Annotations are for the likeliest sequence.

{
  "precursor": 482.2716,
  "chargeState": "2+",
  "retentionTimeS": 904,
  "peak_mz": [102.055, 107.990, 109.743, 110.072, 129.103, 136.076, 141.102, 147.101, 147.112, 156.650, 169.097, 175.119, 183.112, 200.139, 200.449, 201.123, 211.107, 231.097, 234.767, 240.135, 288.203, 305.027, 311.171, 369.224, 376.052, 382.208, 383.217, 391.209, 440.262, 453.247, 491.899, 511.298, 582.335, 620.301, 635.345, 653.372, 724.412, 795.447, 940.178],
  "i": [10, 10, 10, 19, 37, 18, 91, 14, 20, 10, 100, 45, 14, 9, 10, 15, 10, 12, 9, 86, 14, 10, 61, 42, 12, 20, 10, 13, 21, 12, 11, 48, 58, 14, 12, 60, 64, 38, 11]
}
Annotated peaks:
a2: 141.102
b2: 169.097
y1: 175.119
b3: 240.135
b4: 311.171
y3: 369.224
b5: 382.208
y4: 440.262
b6: 453.247
y5: 511.298
y6: 582.335
y7: 653.372
y8: 724.412
y9: 795.447
Suggested sequence: APAAAAAAPPR (99%)
Theoretical neutral mass: 962.5298 Da
Precursor mass error: -1.2 ppm
Share of listed intensity explained: 69%
Cleavages seen: 8 of 10
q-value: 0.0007
Observed mass: 962.529 Da

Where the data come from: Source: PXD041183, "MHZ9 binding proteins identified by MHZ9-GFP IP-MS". Sample organism: Oryza sativa. The study identifies proteins that bind the rice protein MHZ9 by immunoprecipitation and mass spectrometry. Ethylene-treated etiolated seedlings expressing GFP-MHZ9 were to be compared with wild-type seedlings as negative control. Conditions of this sample: material: etiolated seedlings; treatment: ethylene; dose: 10 μL/L; time: 8 h ethylene, 2-day-old seedlings; extract: GFP-Trap immunoprecipitation. Protease for the digest: trypsin. Source instrument: Q Exactive.